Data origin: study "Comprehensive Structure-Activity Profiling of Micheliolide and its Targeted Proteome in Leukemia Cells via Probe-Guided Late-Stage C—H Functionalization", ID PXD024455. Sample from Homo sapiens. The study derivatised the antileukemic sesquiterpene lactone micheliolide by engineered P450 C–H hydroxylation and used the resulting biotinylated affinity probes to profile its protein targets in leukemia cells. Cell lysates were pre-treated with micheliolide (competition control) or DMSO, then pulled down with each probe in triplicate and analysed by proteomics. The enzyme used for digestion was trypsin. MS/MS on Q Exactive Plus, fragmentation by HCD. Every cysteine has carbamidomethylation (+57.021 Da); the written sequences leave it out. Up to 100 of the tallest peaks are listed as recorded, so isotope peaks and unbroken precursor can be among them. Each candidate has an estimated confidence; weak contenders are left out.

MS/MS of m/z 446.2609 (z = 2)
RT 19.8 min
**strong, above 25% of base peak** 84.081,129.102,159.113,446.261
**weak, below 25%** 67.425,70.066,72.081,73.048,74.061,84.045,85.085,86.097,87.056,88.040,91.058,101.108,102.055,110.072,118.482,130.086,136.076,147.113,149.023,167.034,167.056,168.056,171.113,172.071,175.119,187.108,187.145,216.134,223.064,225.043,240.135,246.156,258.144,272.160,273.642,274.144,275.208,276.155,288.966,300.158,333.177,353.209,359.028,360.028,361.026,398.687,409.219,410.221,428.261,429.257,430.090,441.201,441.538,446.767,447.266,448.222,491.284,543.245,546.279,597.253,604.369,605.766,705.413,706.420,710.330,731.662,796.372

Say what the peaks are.
y1 +K 147.11; y2 +K 275.21; y4 +ES 491.28; y5 +L 604.37; y6 +T 705.41; y6++ 353.21; b2 +SV 187.11; y1-H2O 129.10; y1-NH3 130.09; a2 159.11; prec++ 446.26; V immonium 72.08; T immonium 74.06; E-H2O immonium 84.05; K-NH3 immonium 84.08; L/I immonium 86.10; K immonium 101.11; E immonium 102.06; K-NH3 immonium isotope 85.09; prec++ isotope 446.77; y6 isotope 706.42

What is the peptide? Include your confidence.
SVTLESKK (prob. 98%)